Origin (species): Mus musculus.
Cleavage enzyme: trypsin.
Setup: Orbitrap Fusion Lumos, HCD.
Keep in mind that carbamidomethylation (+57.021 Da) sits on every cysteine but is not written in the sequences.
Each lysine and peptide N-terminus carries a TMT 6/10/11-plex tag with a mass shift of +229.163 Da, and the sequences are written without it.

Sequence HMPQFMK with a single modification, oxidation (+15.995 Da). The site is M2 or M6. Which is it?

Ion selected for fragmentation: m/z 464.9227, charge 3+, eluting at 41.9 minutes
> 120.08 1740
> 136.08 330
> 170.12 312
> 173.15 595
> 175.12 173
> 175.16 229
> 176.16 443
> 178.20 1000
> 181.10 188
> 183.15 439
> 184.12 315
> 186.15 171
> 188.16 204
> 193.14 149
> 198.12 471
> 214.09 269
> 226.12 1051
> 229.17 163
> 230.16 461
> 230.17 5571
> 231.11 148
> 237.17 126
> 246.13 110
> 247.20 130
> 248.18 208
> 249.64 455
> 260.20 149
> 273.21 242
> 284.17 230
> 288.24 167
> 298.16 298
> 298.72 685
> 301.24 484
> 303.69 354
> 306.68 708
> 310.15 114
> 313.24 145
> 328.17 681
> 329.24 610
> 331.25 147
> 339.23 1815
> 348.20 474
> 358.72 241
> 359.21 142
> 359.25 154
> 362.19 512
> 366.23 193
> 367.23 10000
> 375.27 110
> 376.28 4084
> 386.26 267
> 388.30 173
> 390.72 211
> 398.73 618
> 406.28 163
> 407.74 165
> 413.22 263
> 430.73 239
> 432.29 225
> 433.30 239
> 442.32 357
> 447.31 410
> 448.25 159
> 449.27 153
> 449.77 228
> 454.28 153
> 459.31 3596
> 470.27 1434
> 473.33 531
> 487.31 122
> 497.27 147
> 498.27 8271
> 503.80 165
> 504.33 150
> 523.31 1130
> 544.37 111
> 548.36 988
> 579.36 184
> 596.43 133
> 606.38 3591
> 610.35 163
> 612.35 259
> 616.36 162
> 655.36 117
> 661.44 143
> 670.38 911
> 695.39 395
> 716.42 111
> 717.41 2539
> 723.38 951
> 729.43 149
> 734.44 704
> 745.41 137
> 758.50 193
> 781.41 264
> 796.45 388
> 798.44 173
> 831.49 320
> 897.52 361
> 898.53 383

The modification is located at M6, i.e. HMPQFM[Oxidation]K. With the modification on M6 there is a fit to b2 at 498.27, y2 at 523.31 and b4 at 723.38; with it on M2 there is not.

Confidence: firm
Peak identities: y1 376.28, y2 523.31, y3 670.38, y4 798.44, y5(2+) 448.25, b1 367.23, b1(2+) 184.12, b2 498.27, b2(2+) 249.64, b3(2+) 298.16, b4 723.38, b4(2+) 362.19, y1-17 359.25, y2-64 459.31, y3-64 606.38, y4-64 734.44, y4-17 781.41, y5-64 831.49, a1 339.23, a2 470.27, a4 695.39, int(PQ-28) 198.12, int(PQ) 226.12, imm F 120.08, cleaved tag 230.17